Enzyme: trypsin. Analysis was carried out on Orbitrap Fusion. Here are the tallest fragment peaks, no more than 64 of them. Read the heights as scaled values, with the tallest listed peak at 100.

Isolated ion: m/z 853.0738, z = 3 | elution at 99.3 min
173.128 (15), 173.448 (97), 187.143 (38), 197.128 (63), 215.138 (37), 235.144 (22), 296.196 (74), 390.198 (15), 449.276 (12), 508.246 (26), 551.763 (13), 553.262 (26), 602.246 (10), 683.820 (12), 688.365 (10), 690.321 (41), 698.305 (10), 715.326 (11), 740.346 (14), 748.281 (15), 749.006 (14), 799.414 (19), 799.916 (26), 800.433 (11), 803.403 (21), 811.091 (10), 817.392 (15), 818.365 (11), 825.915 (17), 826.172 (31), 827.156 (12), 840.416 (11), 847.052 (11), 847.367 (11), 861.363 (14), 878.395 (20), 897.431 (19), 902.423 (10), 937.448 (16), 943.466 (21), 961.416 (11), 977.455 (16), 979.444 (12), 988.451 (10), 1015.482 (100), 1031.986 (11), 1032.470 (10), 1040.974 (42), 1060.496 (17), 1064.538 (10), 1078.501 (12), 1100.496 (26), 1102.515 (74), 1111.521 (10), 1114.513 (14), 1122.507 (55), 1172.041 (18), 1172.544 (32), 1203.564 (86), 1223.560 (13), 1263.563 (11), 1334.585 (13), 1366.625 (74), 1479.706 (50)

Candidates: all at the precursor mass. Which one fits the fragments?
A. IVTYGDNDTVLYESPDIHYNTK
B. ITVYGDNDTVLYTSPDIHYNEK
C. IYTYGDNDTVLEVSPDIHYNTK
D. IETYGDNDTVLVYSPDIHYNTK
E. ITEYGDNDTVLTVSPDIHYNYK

Option B, ITVYGDNDTVLYTSPDIHYNEK.

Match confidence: 0.99
Assigned peaks: 1015.482 is y8 | 1203.564 is y10 | 1366.625 is y11 | 1102.515 is y9 | 296.196 is b3-H2O | 197.128 is b2-H2O | 1122.507 is y19(2+) | 1479.706 is y12 | 1040.974 is y18(2+) | 690.321 is y5 | 187.143 is a2 | 215.138 is b2 | 1172.544 is y20(2+)+i | 553.262 is y4 | 508.246 is y8(2+) | 803.403 is y6 | 878.395 is b8 | 1172.041 is y20(2+) | 1060.496 is b10-H2O | 390.198 is y3 | 861.363 is b8-NH3 | 551.763 is y9(2+) | 683.820 is y11(2+) | 979.444 is b9 | 1078.501 is b10 | 840.416 is y14(2+) | 961.416 is b9-H2O | 1032.470 is y18-NH3(2+)